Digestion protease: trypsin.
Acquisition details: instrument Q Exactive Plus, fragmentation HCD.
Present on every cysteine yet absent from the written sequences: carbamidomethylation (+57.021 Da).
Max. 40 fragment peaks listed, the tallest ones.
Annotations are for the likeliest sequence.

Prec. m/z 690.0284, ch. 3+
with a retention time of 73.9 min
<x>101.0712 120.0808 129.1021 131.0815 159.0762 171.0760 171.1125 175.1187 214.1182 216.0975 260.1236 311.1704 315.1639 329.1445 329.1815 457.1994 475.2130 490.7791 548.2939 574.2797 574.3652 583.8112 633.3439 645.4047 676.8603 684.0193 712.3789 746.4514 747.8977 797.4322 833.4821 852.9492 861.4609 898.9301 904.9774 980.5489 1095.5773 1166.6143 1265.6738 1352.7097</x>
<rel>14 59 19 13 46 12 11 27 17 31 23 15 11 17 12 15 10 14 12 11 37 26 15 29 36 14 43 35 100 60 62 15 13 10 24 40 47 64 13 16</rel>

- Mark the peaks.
  175.1187 [y1], 574.3652 [y5], 645.4047 [y6], 746.4514 [y7], 833.4821 [y8], 980.5489 [y9], 490.7791 [y9++], 1095.5773 [y10], 548.2939 [y10++], 1166.6143 [y11], 583.8112 [y11++], 1265.6738 [y12], 633.3439 [y12++], 1352.7097 [y13], 676.8603 [y13++], 712.3789 [y14++], 747.8977 [y15++], 797.4322 [y16++], 861.4609 [y17++], 904.9774 [y18++], 159.0762 [b2], 260.1236 [b3], 475.2130 [b5], 574.2797 [b6], 852.9492 [y17-NH3++], 329.1445 [b4-H2O], 457.1994 [b5-H2O], 131.0815 [a2], 684.0193 [p-H2O+++], 171.1125 [VA internal], 216.0975 [SQ internal], 315.1639 [SQV internal], 329.1815 [VAAS internal], 101.0712 [imm Q], 120.0808 [imm F]

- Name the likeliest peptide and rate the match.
  TGTSQVAASVADFSTAGTLKR
Conf.: secure

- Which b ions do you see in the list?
  b2, b3, b5 and b6.

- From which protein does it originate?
  Metal-dependent protein hydrolase (Mp_1g19390, A0AAF6ARW0), residues 49 to 69 (not unique: other genes encoding it, 1).

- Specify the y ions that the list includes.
  y1, y5, y6, y7, y8, y9, y10, y11, y12, y13, y14, y15, y16, y17 and y18.

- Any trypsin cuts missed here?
  Uncut after K20; total 1.